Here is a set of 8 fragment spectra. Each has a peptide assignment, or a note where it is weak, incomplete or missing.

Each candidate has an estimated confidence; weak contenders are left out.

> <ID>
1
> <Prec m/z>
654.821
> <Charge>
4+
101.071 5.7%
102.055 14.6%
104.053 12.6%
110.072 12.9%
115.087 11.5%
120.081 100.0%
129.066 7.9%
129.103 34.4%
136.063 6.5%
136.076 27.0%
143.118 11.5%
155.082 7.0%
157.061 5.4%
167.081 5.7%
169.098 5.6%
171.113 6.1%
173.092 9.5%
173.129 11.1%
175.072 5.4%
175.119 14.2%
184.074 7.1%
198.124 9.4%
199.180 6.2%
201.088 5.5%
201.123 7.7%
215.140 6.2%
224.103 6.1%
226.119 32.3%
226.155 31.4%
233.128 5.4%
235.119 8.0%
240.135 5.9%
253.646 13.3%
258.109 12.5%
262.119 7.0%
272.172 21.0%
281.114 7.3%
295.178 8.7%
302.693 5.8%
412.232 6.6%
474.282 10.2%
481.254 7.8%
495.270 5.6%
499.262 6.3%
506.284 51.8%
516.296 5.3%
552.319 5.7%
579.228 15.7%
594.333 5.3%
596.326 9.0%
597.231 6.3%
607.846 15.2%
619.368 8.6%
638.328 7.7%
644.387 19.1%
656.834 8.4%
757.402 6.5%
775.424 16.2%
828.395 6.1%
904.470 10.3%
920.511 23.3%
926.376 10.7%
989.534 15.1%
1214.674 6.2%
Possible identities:
#1 SSTPQMGGISGTSIPKS[Phospho]PGFLPHPR - 0.90
Elemental formula: C111H179N32O37PS | Protein's organism: Neurospora crassa
Labelled peaks:
175.119,y1
272.172,y2
506.284,y4
253.646,y4++
619.368,y5
412.232,y7++
920.511,y8
656.834,y11++
175.072,b2
989.534,y9-H3PO4
495.270,y9-H3PO4++
1214.674,y11-H3PO4
607.846,y11-H3PO4++
157.061,b2-H2O
258.109,b3-H2O
143.118,int(GI-CO)
155.082,int(PG)
171.113,int(GI)
173.129,int(IS-CO)
198.124,int(PQ-CO)
201.123,int(IS)
226.119,int(PQ)
226.155,int(PK)
235.119,int(PH)
101.071,immonium Q
104.053,immonium M
110.072,immonium H
120.081,immonium F

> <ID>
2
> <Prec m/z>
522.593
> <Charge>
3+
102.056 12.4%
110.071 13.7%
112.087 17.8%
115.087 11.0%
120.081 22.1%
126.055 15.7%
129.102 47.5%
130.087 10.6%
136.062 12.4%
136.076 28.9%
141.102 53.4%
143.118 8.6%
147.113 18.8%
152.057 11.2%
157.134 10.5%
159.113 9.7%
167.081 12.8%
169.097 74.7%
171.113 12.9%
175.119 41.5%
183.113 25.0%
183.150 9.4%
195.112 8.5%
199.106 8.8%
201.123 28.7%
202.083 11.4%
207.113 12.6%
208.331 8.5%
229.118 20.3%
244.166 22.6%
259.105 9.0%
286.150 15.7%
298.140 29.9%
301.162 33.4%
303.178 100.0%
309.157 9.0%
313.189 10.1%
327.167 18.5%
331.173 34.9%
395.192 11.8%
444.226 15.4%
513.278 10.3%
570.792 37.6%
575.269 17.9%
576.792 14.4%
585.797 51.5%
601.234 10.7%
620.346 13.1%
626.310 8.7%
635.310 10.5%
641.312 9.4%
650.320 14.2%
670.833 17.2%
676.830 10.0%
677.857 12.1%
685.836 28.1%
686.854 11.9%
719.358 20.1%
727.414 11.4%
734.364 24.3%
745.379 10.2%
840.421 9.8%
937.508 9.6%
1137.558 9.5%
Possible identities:
#1 LDSVTRS[Phospho]PVLDQR - 0.55
#2 LDS[Phospho]VTRSPVLDQR - 0.35
The doubt is over which residue is modified.
Protein's organism: Neurospora crassa
Labelled peaks (best match):
175.119,y1
303.178,y2
727.414,y6
229.118,b2
286.150,y2-NH3
513.278,y4-H2O
620.346,y11-H3PO4++
677.857,y12-H3PO4++
298.140,b3-H2O
937.508,b9-H3PO4
201.123,a2
112.087,immonium R-NH3

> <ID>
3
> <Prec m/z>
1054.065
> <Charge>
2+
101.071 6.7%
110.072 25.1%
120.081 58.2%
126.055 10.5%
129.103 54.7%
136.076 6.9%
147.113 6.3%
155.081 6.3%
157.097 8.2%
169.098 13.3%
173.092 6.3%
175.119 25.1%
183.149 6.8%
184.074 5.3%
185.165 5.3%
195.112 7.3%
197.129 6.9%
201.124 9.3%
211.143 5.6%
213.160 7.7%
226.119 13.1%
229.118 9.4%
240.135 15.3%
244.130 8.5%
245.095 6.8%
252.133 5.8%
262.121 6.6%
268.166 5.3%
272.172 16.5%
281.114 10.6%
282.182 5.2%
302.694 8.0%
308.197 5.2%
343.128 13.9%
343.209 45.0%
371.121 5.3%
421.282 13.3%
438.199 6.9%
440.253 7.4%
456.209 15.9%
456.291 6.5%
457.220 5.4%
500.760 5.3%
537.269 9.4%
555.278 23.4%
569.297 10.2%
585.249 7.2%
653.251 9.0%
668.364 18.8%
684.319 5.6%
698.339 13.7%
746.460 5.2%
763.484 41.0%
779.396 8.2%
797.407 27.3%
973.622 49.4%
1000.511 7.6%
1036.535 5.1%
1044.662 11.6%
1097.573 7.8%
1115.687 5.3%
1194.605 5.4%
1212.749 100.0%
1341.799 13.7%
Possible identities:
#1 VLS[Phospho]SADLEPAAPLPPLIPAR - 0.50
#2 VLSS[Phospho]ADLEPAAPLPPLIPAR - 0.45
The doubt is over which residue is modified.
Protein's organism: Neurospora crassa
Labelled peaks (best match):
175.119,y1
343.209,y3
456.291,y4
763.484,y7
973.622,y9
1044.662,y10
1115.687,y11
1212.749,y12
1341.799,y13
213.160,b2
653.251,b6
746.460,y7-NH3
282.182,b3-H3PO4
440.253,b5-H3PO4
555.278,b6-H3PO4
668.364,b7-H3PO4
797.407,b8-H3PO4
1036.535,b11-H3PO4
185.165,a2
169.098,int(PA)
183.149,int(PL-CO)
195.112,int(PP)
201.124,int(DL-CO)
211.143,int(PL)
229.118,int(DL)
240.135,int(PAA)
308.197,int(PLP)
421.282,int(LPPL)

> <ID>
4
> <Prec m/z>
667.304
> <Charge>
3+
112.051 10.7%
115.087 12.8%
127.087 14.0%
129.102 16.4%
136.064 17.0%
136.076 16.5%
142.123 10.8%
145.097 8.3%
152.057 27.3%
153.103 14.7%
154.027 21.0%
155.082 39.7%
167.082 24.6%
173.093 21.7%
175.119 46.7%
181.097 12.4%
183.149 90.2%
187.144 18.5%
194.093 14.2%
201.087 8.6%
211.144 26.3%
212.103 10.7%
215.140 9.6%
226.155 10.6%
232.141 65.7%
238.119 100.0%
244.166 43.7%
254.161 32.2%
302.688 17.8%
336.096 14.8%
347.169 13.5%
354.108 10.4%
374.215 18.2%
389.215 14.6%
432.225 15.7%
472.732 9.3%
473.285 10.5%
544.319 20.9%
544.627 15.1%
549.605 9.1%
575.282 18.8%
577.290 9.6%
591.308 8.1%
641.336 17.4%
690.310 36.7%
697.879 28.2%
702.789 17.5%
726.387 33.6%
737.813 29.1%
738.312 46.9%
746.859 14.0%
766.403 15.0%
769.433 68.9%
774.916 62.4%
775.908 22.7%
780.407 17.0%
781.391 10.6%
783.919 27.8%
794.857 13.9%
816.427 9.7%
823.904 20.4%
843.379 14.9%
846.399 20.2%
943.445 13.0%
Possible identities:
#1 ATT[Phospho]PGLTGRES[Phospho]PQAVAGAR - 0.80
#2 AT[Phospho]TPGLTGRES[Phospho]PQAVAGAR - 0.10
#3 ATT[Phospho]PGLT[Phospho]GRESPQAVAGAR - 0.10
The doubt is over which residue is modified.
Protein's organism: Neurospora crassa
Labelled peaks (best match):
175.119,y1
374.215,y4
473.285,y5
544.319,y6
769.433,y8
746.859,y14++
823.904,y16++
549.605,y16+++
173.093,b2
354.108,b3
641.336,y13-H3PO4++
697.879,y14-H3PO4++
726.387,y15-H3PO4++
774.916,y16-H3PO4++
155.082,b2-H2O
336.096,b3-H2O
145.097,a2

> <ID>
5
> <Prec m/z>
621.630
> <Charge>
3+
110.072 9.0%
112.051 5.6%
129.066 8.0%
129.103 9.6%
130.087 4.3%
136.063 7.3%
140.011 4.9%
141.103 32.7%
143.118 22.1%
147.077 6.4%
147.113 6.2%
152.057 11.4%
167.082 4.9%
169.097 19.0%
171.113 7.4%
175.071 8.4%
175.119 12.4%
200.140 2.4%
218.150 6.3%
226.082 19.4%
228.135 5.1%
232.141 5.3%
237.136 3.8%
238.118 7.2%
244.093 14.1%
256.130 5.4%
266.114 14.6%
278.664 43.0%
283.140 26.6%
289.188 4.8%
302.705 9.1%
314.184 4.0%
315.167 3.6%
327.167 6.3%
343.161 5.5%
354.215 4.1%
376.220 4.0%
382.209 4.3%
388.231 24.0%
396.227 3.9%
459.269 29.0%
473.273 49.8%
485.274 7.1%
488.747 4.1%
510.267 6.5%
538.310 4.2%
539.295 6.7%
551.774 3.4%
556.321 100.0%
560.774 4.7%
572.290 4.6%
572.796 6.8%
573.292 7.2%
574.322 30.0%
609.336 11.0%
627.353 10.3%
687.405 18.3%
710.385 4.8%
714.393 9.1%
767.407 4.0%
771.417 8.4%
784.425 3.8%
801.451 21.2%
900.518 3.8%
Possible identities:
#1 GLTTHVTGGS[Phospho]TGSAPAGGVR - 0.65
#2 GLTTHVTGGST[Phospho]GSAPAGGVR - 0.30
The doubt is over which residue is modified.
Protein's organism: Neurospora crassa
Labelled peaks (best match):
175.119,y1
388.231,y4
459.269,y5
556.321,y6
278.664,y6++
627.353,y7
314.184,y7++
714.393,y8
771.417,y9
171.113,b2
510.267,b5
609.336,b6
710.385,b7
767.407,b8
539.295,y6-NH3
143.118,a2
129.066,int(AG)
141.103,int(AP-CO)
169.097,int(AP)
237.136,int(HV)
238.118,int(SAP-H2O)
256.130,int(SAP)
283.140,int(PAGG)
315.167,int(VTGG)
327.167,int(SAPA)
382.209,int(PAGGV)
110.072,immonium H

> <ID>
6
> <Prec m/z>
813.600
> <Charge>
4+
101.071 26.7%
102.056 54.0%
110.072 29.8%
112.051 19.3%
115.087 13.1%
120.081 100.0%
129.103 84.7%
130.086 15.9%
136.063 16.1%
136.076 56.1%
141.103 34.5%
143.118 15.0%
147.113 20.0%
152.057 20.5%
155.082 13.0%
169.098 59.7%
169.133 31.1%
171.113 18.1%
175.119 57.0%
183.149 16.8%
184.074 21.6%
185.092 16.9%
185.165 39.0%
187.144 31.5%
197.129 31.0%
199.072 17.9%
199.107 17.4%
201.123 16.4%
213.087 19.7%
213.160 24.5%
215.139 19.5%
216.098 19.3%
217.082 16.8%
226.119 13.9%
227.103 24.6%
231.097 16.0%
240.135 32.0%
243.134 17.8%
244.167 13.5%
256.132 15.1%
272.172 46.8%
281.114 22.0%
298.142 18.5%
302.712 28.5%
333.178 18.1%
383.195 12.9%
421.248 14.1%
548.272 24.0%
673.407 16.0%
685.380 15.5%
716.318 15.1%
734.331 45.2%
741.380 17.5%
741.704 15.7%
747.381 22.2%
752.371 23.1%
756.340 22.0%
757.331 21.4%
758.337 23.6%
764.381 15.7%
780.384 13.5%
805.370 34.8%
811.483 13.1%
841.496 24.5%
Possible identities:
#1 VLETLELLSQDDGY[Phospho]QSDDESEAGETNGEK - 0.50
#2 VLETLELLSQDDGYQSDDES[Phospho]EAGETNGEK - 0.15
#3 VLETLELLS[Phospho]QDDGYQSDDESEAGETNGEK - 0.15
#4 VLETLELLSQDDGYQS[Phospho]DDESEAGETNGEK - 0.05
The doubt is over which residue is modified.
Protein's organism: Neurospora crassa
Labelled peaks (best match):
147.113,y1
333.178,y3
548.272,y5
734.331,y7
805.370,y8
213.160,b2
685.380,b6
129.103,y1-H2O
130.086,y1-NH3
716.318,y7-H2O
185.165,a2
101.071,immonium Q
102.056,immonium E
136.076,immonium Y

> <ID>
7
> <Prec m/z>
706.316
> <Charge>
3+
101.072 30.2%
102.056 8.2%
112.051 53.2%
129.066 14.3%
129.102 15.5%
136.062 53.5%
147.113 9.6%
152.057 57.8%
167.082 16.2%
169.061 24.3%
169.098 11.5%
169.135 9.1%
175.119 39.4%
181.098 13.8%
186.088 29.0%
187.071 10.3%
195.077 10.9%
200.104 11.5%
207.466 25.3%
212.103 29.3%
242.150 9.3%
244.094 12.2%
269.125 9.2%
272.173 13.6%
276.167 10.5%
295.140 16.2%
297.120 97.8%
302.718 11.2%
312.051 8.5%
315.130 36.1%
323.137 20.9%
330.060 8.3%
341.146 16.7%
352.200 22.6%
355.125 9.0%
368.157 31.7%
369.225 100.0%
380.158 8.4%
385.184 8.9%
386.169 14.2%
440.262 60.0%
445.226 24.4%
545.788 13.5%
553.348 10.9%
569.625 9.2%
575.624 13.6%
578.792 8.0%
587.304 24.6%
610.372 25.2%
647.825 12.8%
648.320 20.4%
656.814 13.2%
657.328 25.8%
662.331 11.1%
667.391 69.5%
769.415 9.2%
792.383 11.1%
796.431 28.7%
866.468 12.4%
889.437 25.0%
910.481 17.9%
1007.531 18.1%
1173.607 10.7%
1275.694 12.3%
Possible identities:
#1 EGQAQGEGATT[Phospho]PNEGGLAPPR - 0.95
Elemental formula: C83H134N27O36P | Protein's organism: Neurospora crassa
Labelled peaks:
175.119,y1
272.173,y2
369.225,y3
440.262,y4
553.348,y5
610.372,y6
667.391,y7
796.431,y8
910.481,y9
1007.531,y10
187.071,b2
315.130,b3
386.169,b4
352.200,y3-NH3
545.788,y11-H3PO4++
169.061,b2-H2O
297.120,b3-H2O
368.157,b4-H2O
102.056,a1
129.066,int(GA)
169.098,int(AP)
186.088,int(GQ)
200.104,int(QA)
212.103,int(PN)
242.150,int(GLA)
244.094,int(NE)
323.137,int(PNE-H2O)
341.146,int(PNE)
385.184,int(GQAQ)
101.072,immonium Q

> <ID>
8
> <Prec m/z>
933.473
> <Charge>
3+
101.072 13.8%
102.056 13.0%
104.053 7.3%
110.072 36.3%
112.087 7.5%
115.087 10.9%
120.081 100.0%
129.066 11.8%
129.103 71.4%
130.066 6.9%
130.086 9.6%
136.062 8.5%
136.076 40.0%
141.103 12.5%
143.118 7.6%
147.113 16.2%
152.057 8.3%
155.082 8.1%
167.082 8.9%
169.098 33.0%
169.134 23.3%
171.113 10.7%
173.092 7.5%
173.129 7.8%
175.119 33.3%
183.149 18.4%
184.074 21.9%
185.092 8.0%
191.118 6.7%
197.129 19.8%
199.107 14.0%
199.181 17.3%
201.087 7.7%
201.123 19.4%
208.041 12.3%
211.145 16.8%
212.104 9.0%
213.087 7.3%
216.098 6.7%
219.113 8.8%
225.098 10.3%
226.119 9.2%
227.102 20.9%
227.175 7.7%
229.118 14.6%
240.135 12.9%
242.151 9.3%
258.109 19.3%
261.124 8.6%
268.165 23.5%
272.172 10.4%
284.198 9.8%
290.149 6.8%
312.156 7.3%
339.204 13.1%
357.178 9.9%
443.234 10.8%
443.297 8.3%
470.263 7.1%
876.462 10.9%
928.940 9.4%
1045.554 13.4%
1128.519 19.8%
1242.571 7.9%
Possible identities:
#1 LLGAEVYPVPAVAFENPENYNHQAR - 0.90
Elemental formula: C127H188N34O38 | Protein's organism: Neurospora crassa
Labelled peaks:
175.119,y1
1128.519,y9
1242.571,y10
928.940,y16++
227.175,b2
284.198,b3
199.181,a2
242.151,int(LGA)
258.109,int(GAE)
268.165,int(VPA)
339.204,int(PAVA)
357.178,int(GAEV)
101.072,immonium Q
102.056,immonium E
110.072,immonium H
112.087,immonium R-NH3
120.081,immonium F
136.076,immonium Y

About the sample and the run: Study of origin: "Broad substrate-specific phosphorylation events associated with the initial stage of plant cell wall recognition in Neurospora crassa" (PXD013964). Material from Neurospora crassa was analysed. Proteins were proteolysed with trypsin. Data were collected on Q Exactive.